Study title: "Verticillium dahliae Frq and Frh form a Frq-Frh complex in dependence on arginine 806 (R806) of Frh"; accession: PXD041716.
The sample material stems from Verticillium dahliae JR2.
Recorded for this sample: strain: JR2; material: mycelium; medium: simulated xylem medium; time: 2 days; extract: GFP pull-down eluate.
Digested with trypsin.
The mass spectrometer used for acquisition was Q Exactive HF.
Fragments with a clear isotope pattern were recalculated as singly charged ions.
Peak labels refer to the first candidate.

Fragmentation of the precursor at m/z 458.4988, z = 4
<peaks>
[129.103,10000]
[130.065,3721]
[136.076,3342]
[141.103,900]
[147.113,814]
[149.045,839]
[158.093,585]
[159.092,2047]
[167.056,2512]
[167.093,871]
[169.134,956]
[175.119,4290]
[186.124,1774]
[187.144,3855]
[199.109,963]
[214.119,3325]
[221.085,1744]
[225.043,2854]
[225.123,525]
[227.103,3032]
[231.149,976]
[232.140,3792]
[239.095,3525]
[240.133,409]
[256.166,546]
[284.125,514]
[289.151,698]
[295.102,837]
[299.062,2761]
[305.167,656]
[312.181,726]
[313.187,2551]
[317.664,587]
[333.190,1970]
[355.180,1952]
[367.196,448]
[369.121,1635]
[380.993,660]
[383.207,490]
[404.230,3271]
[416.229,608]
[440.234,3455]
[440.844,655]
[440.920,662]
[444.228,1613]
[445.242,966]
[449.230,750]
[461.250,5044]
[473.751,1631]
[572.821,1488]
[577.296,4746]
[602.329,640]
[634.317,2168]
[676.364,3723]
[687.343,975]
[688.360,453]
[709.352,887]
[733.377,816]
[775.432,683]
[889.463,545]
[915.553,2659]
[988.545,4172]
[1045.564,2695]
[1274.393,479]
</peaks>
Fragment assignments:
- y1, 175.119
- y2, 312.181
- y4, 440.234
- y5, 577.296
- y5++, 289.151
- y6, 676.364
- y7, 775.432
- y8++, 445.242
- y9, 988.545
- y11++, 572.821
- b1, 186.124
- b4, 461.250
- b6, 687.343
- y1-NH3, 158.093
- b2-NH3, 240.133
- b4-NH3, 444.228
- int. GVV, 256.166
- int. PEG, 284.125
- int. VVN, 313.187
Assignment: (cam)-KAGFPEGVVNVVHGAHR
Assignment confidence: likely
Runners-up: K(cam)AGFPEGVVNVVHGAHR (unlikely)
Measured neutral mass: 1829.966 Da